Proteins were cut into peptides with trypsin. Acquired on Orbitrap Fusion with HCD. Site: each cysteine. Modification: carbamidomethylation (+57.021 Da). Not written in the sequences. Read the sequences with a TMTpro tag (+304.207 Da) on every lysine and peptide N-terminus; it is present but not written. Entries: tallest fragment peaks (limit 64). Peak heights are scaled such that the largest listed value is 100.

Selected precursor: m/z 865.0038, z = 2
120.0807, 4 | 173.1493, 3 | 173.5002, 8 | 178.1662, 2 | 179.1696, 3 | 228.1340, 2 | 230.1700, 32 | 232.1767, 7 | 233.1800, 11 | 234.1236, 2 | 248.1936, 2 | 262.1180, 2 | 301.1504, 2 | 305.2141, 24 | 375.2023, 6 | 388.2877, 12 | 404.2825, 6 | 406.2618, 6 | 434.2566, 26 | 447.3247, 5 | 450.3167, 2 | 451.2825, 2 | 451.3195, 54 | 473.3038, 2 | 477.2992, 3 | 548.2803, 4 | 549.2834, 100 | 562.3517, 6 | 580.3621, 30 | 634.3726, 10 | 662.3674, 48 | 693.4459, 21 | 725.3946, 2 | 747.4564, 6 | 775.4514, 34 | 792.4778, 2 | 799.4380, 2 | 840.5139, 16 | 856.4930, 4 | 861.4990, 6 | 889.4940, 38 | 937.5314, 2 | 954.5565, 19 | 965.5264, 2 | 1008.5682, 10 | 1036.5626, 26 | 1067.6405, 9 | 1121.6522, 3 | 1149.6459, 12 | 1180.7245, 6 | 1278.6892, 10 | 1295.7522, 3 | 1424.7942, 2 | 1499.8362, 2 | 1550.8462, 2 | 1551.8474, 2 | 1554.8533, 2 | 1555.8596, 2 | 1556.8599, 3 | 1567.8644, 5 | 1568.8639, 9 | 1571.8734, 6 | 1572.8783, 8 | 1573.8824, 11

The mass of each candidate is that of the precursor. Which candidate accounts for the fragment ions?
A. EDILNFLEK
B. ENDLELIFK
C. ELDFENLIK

It is A, EDILNFLEK. Tally of matched b and y ions: 16 for A, 5 for B and 6 for C.

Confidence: 99%
Assigned peaks:
- immonium F, 120.0807
- int LN, 228.1340
- int NF-CO, 234.1236
- int NF, 262.1180
- tag ion, 305.2141
- int LNF, 375.2023
- a1, 406.2618
- b1, 434.2566
- y1, 451.3195
- b2, 549.2834
- y2-H2O, 562.3517
- y2, 580.3621
- a3, 634.3726
- b3, 662.3674
- y3, 693.4459
- a4, 747.4564
- b4, 775.4514
- y4, 840.5139
- precursor-NH3++, 856.4930
- a5, 861.4990
- b5, 889.4940
- y5-NH3, 937.5314
- y5, 954.5565
- a6, 1008.5682
- b6, 1036.5626
- y6, 1067.6405
- a7, 1121.6522
- b7, 1149.6459
- y7, 1180.7245
- b8, 1278.6892
- y8, 1295.7522